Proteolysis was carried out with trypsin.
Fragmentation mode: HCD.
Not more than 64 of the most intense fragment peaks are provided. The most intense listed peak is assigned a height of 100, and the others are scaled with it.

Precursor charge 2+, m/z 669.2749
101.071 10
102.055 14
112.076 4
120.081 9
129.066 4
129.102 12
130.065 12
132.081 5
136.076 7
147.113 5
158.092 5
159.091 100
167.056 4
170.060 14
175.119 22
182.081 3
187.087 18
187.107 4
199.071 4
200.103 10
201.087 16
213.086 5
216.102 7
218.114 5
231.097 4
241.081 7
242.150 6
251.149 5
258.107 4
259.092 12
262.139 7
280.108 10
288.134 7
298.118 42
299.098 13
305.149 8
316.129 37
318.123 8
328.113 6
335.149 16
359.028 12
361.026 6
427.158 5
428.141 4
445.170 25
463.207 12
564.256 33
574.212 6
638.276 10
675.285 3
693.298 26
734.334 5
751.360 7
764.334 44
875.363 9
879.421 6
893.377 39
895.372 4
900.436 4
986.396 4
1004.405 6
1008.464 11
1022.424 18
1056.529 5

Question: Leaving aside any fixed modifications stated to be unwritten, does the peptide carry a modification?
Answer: Yes, the peptide has acetylation on the N-terminus and carbamidomethylation on C9.

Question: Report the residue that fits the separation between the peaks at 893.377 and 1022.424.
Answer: Subtraction gives 129.047, which matches the residue mass of glutamate (E) (129.043).

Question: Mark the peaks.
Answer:
175.119  y1 +R
335.149  y2 +C(+57.02)
463.207  y3 +Q
564.256  y4 +T
693.298  y5 +E
764.334  y6 +A
893.377  y7 +E
1022.424  y8 +E
316.129  b2 +(+42.01)-SW
445.170  b3 +E
574.212  b4 +E
158.092  y1-NH3
318.123  y2-NH3
675.285  y5-H2O
875.363  y7-H2O
1004.405  y8-H2O
298.118  b2-H2O
427.158  b3-H2O
102.055  a1
288.134  a2
201.087  internal EA
213.086  internal ET-H2O
231.097  internal ET
241.081  internal EE-H2O
259.092  internal EE
101.071  imm Q
159.091  imm W

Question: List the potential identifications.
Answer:
1) (+42.01)-SWEEAETQC(+57.02)R - very strong, 99%

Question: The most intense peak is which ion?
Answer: The peak at m/z 159.091 is imm W: the immonium ion of tryptophan.

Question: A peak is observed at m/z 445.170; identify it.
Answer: m/z 445.170 is identified as b3, representing the first 3 residues (SWE), charge 1+.

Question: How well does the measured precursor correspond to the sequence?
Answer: The theoretical m/z is 669.2750, which gives an error of -0.1 ppm.

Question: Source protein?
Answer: Brevican core protein (BCAN, Q96GW7), residues 708 to 717.